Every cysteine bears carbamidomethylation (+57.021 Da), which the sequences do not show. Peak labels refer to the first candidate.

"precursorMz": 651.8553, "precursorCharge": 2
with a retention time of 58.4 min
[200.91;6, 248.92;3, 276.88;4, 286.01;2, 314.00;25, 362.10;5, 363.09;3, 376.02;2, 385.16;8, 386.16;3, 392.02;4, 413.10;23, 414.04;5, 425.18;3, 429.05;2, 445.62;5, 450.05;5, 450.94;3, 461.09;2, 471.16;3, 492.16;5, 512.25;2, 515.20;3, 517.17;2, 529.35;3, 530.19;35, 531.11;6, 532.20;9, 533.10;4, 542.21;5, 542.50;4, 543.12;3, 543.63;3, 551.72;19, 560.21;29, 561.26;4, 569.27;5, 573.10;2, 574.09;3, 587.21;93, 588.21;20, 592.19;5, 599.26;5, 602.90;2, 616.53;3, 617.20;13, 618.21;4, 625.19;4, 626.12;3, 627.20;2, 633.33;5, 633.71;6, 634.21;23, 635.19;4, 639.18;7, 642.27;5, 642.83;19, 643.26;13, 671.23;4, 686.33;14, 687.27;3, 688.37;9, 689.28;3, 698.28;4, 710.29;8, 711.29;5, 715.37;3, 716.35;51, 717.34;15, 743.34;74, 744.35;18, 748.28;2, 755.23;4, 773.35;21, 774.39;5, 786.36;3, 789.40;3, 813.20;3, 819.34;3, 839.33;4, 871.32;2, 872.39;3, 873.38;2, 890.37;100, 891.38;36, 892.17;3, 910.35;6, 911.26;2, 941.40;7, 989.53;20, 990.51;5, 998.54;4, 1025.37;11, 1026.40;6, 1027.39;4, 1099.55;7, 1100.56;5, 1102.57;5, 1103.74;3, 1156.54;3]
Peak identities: 362.10 y4, 530.19 y6, 587.21 y7, 686.33 y8, 743.34 y9, 890.37 y10, 989.53 y11, 1102.57 y12, 551.72 y12 2+, 200.91 b2, 314.00 b3, 413.10 b4, 560.21 b5, 617.20 b6, 716.35 b7, 773.35 b8, 941.40 b10, 998.54 b11, 1099.55 b12, 1156.54 b13, 569.27 y7-H2O, 872.39 y10-H2O, 542.21 b5-H2O, 599.26 b6-H2O, 698.28 b7-H2O, 755.23 b8-H2O, 286.01 a3, 385.16 a4, 532.20 a5, 642.83 parent-H2O 2+, 414.04 b4 M+1, 531.11 y6 M+1, 561.26 b5 M+1, 588.21 y7 M+1, 618.21 b6 M+1, 687.27 y8 M+1, 717.34 b7 M+1, 744.35 y9 M+1, 774.39 b8 M+1, 891.38 y10 M+1, 990.51 y11 M+1, 1100.56 b12 M+1, 1103.74 y12 M+1
Hits:
1. AELVFGVGPAGTGK (99%)
PTMs: none | Formula: C59H95N15O18 | Theoretical neutral mass: 1301.6980 Da | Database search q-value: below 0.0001 | Measured neutral mass: 1301.696 Da

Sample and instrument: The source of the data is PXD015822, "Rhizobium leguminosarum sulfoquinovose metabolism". Sample from Rhizobium cf. leguminosarum. Sample details: material: whole cell lysate; treatment: sulfoquinovose. Protease: trypsin. The spectra come from LTQ Orbitrap Elite, and fragmentation was by CID. Low-resolution MS/MS; allow 0.5 m/z on fragment masses.